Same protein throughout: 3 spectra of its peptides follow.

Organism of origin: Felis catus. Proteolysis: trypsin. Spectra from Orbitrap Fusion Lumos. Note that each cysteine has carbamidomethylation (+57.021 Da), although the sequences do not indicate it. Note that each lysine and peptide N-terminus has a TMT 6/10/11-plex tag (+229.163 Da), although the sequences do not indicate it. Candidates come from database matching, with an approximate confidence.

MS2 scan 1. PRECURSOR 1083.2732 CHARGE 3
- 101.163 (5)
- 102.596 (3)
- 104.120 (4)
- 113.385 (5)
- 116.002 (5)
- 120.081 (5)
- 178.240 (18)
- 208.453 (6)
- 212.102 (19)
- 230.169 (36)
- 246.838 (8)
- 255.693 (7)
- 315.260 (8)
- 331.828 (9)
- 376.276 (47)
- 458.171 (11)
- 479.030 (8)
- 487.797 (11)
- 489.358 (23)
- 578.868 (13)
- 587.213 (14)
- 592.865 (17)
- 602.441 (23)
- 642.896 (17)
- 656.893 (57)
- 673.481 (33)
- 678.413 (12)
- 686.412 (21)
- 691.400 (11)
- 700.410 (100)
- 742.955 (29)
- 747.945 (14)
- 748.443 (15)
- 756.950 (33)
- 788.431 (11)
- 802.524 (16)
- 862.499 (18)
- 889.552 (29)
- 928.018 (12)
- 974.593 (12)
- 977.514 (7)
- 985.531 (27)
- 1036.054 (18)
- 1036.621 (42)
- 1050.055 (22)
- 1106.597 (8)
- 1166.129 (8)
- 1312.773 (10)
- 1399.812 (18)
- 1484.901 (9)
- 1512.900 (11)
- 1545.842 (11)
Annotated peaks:
ion	m/z
y1 +K	376.276
y2 +L	489.358
y3 +L	602.441
y4 +A	673.481
y5 +E	802.524
y6 +S	889.552
y7 +F	1036.621
b4	974.593
b4++	487.797
b6++ +PI	592.865
b7 +Q	1312.773
b7++	656.893
b8 +S	1399.812
b8++	700.410
b9 +L	1512.900
b9++	756.950
b11++ +PN	862.499
b12++ +M	928.018
b13++ +D	985.531
b14++ +E	1050.055
b15++ +I	1106.597
b8-H2O++	691.400
b9-H2O++	747.945
b9-NH3++	748.443
a1	315.260
a9	1484.901
internal-PN	212.102
internal-PNMD	458.171
internal-PNMDE	587.213
immonium F	120.081
tag ion	230.169
Shortlist:
1) LCNKPIQSLPNMDEIFSEALLK (very strong, 99%)

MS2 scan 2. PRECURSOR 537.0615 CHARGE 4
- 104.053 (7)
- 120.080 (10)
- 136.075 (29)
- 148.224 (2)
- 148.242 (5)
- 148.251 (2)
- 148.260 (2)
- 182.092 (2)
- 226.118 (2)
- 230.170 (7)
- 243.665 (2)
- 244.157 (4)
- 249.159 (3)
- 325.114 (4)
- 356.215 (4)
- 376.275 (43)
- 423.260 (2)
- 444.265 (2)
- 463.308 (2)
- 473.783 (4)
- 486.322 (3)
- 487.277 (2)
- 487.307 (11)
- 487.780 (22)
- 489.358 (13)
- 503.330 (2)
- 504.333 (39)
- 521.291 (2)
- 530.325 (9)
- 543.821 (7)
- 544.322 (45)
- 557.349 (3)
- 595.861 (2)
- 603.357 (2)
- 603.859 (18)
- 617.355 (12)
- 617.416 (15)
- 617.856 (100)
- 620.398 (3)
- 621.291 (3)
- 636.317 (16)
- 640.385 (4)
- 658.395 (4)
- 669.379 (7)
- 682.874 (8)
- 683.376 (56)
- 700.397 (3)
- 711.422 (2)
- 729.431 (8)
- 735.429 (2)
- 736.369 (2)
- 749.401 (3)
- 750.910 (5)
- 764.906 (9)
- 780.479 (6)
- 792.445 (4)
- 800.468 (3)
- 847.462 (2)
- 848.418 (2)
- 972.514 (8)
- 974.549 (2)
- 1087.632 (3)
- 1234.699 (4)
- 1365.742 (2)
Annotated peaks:
ion	m/z
y1 +K	376.275
y2 +Q	504.333
y3 +L	617.416
y4 +Y	780.479
b3++ +KEE	423.260
b4 +E	974.549
b4++	487.780
b5 +L	1087.632
b5++	544.322
b6 +F	1234.699
b6++	617.856
b7 +M	1365.742
b7++	683.376
b8++ +Y	764.906
y2-H2O	486.322
y2-NH3	487.307
y2-NH3++	244.157
immonium M	104.053
immonium F	120.080
immonium Y	136.075
tag ion	230.170
Shortlist:
1) KEEELFMYLQK (very strong, 99%)

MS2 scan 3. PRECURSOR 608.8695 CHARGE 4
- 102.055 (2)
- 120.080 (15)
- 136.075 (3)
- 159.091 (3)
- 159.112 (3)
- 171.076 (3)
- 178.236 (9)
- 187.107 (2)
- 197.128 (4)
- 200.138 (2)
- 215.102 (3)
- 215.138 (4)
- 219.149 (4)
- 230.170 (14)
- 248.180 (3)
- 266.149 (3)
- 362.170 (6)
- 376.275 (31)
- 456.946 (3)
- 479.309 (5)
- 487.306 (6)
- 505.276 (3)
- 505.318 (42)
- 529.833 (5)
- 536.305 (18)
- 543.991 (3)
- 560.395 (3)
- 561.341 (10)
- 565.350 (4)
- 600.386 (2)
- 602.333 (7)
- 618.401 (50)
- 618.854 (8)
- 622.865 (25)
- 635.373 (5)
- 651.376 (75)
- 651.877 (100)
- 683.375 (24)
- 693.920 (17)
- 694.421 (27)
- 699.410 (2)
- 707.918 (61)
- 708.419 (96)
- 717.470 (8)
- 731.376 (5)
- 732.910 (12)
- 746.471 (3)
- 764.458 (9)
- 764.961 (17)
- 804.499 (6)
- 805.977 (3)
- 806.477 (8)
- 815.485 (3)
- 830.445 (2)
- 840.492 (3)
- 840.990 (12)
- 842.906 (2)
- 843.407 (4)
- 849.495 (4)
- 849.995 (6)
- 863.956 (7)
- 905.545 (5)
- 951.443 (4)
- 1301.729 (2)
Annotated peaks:
ion	m/z
y1 +K	376.275
y2 +E	505.318
y3 +L	618.401
y4 +V	717.470
y5 +S	804.499
y6 +T	905.545
b4++	479.309
b5++ +T	529.833
b6++ +A	565.350
b7++ +D	622.865
b8++ +G	651.376
b9++ +I	707.918
b10++ +I	764.458
y2-H2O	487.306
y3-H2O	600.386
b9-NH3++	699.410
b11-H2O++	805.977
b11-NH3++	806.477
b12-H2O++	849.495
internal-SV-CO	159.112
internal-SV	187.107
internal-IT-H2O	197.128
internal-IT	215.138
immonium E	102.055
tag ion	230.170
b8++ iso1	651.877
b9++ iso1	708.419
b10++ iso1	764.961
b12-H2O++ iso1	849.995
Shortlist:
1) KQLETADGIITSVLEK (very strong, 99%)

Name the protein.
Peroxisomal bifunctional enzyme (EHHADH, A0ABI8A615).

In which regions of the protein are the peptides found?
LCNKPIQSLPNMDEIFSEALLK (281-302), KEEELFMYLQK (334-344), KQLETADGIITSVLEK (414-429).

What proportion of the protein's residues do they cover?
Covered residues: 49/806 (6%).